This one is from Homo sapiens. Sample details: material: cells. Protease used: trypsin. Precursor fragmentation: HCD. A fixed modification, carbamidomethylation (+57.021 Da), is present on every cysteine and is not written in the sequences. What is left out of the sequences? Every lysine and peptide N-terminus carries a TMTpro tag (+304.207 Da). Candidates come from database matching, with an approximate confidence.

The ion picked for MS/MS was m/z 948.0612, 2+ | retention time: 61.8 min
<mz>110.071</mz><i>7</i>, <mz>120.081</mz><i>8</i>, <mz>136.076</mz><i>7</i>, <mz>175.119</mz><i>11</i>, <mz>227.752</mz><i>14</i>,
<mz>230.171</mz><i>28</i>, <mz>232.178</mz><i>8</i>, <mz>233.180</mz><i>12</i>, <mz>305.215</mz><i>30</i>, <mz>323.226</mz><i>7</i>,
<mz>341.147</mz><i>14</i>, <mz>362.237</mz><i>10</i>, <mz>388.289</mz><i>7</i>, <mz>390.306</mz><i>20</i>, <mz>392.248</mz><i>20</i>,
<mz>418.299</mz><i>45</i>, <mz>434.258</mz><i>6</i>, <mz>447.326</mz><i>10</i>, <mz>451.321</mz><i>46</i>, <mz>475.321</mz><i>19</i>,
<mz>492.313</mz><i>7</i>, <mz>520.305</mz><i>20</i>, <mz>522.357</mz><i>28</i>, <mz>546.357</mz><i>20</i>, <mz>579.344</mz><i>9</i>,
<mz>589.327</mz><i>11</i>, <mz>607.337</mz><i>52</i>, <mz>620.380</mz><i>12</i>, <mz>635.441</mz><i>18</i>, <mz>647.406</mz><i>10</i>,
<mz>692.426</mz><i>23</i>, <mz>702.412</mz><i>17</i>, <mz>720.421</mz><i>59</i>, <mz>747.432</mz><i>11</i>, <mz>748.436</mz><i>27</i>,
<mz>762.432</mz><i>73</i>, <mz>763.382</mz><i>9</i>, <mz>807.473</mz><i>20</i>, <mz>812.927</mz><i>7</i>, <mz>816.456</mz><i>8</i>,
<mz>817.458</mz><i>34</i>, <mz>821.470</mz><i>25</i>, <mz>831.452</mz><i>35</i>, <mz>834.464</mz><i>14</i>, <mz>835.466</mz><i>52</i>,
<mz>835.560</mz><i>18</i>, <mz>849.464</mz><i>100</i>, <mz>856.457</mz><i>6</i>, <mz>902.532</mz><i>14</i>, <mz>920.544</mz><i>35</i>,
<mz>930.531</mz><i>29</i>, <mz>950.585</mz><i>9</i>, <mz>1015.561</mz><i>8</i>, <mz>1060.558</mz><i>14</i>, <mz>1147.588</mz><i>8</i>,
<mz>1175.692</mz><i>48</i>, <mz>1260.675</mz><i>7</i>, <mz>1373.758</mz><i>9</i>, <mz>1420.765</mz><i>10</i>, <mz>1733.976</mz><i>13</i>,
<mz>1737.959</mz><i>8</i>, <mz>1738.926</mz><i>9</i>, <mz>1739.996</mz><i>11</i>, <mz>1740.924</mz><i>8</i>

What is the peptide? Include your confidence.
SQSLPGADSLLAK, 0.99

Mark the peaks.
* 305.215 = intact tag
* 341.147 = int. PGAD
* 392.248 = b1
* 451.321 = y1
* 492.313 = a2
* 520.305 = b2
* 522.357 = y2
* 579.344 = a3
* 589.327 = b3-H2O
* 607.337 = b3
* 635.441 = y3
* 692.426 = a4
* 702.412 = b4-H2O
* 720.421 = b4
* 835.560 = y5
* 950.585 = y6
* 1060.558 = b8
* 1147.588 = b9
* 1175.692 = y9
* 1260.675 = b10
* 1373.758 = b11

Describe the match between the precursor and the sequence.
The deviation from the calculated m/z of 948.0583 is +3.0 ppm.

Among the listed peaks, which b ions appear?
b1, b2, b3, b4, b8, b9, b10 and b11.